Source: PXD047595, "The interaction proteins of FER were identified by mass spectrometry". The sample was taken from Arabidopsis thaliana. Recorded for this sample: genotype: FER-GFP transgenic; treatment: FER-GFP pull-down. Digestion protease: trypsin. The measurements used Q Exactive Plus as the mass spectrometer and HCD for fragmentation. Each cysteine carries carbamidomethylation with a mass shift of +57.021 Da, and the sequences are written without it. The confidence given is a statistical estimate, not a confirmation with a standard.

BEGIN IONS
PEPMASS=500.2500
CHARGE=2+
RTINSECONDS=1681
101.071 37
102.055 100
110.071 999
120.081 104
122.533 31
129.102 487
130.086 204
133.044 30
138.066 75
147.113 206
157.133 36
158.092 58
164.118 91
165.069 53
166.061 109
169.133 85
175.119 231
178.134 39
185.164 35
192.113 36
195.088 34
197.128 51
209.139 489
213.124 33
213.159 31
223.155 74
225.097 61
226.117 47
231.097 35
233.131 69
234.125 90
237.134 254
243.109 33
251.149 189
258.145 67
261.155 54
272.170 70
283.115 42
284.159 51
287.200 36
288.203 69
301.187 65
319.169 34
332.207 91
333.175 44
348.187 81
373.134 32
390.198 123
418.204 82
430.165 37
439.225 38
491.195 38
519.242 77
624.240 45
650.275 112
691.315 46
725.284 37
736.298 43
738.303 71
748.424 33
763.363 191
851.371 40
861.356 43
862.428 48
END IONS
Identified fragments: {"y1": 147.113, "y3": 333.175, "y4": 390.198, "y5": 519.242, "y6": 650.275, "y7": 763.363, "y8": 862.428, "b2": 237.134, "y1-H2O": 129.102, "y1-NH3": 130.086, "y2-H2O": 258.145, "b3-H2O": 332.207, "a2": 209.139, "VI-CO internal": 185.164, "VI internal": 213.159, "EGGE internal": 373.134, "immonium E": 102.055, "immonium H": 110.071}
Likeliest peptide: HVIMEGGEK (0.99)
Elemental formula: C42H70N12O14S | Error: -0.1 ppm | Bond coverage: 7 of 8 | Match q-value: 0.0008 | Observed mass: 998.485 Da